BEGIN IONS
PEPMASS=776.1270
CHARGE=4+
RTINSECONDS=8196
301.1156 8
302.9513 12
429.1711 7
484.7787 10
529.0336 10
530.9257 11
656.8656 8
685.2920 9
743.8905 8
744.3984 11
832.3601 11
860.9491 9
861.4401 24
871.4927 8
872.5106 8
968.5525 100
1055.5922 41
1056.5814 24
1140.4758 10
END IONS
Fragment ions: 871.4927 -> y8; 968.5525 -> y9; 484.7787 -> y9(2+); 1055.5922 -> y10; 656.8656 -> y13(2+); 743.8905 -> y15(2+); 860.9491 -> y17(2+); 301.1156 -> b3; 429.1711 -> b4; 685.2920 -> b7; 832.3601 -> b8; 744.3984 -> y15(2+) iso1
Top candidate: NADQQGAFYSGLESFSSGSLSPPSRPLSSK
How sure: high
Precursor error: +1.7 ppm; Intensity explained: 70%; Cleavages seen: 10 of 29; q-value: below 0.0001; Protein: Protein PAL1 (PAL1, Q05518); Protein positions: 76-105; Measured neutral mass: 3100.479 Da; Residues the ladder does not order: N1-D3, Q5-A7, Y9-E13, S14-F15, G18-L20, P23-K30

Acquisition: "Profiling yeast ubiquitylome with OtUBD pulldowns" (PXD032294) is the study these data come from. organism=Saccharomyces cerevisiae. The sample: material: whole cell lysate, affinity pulldown eluate; medium: YPD; time: mid-exponential phase. The peptides result from digestion with trypsin. Mass spectrometer: Q Exactive.